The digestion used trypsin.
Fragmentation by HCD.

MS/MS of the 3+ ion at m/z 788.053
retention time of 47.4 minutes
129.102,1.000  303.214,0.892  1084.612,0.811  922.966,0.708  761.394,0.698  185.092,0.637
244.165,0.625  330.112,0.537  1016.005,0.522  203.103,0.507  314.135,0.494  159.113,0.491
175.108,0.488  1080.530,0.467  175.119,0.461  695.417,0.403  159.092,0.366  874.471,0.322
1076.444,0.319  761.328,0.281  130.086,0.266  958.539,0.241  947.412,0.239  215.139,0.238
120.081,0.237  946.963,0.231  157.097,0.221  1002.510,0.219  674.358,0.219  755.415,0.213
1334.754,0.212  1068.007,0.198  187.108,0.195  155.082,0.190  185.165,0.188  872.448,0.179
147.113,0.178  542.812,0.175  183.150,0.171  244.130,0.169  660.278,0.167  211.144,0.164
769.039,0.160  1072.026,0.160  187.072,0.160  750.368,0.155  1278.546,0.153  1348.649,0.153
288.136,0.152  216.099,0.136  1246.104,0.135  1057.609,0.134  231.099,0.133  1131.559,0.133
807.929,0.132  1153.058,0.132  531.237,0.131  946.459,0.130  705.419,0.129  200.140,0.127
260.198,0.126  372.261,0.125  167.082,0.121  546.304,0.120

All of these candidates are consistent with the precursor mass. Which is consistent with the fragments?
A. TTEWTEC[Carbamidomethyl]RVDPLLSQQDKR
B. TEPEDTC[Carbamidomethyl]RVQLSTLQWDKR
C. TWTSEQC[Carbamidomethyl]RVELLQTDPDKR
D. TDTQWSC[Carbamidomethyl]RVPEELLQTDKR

Answer: A

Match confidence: confident
Explained peaks:
* 159.09 = immonium W
* 175.11 = a2
* 175.12 = y1
* 183.15 = internal PL-CO
* 185.09 = b2-H2O
* 203.10 = b2
* 211.14 = internal PL
* 216.10 = internal SQ
* 231.10 = internal TE
* 244.13 = internal DK
* 288.14 = internal WT
* 303.21 = y2
* 314.14 = b3-H2O
* 531.24 = internal C[Carbamidomethyl]RVD
* 542.81 = y9++
* 546.30 = y4
* 674.36 = y5
* 761.39 = y6
* 807.93 = y13++
* 872.45 = y14++
* 874.47 = y7
* 922.97 = y15++
* 1016.01 = y16++
* 1072.03 = y17-NH3++
* 1080.53 = y17++
* 1084.61 = y9
* 1278.55 = b10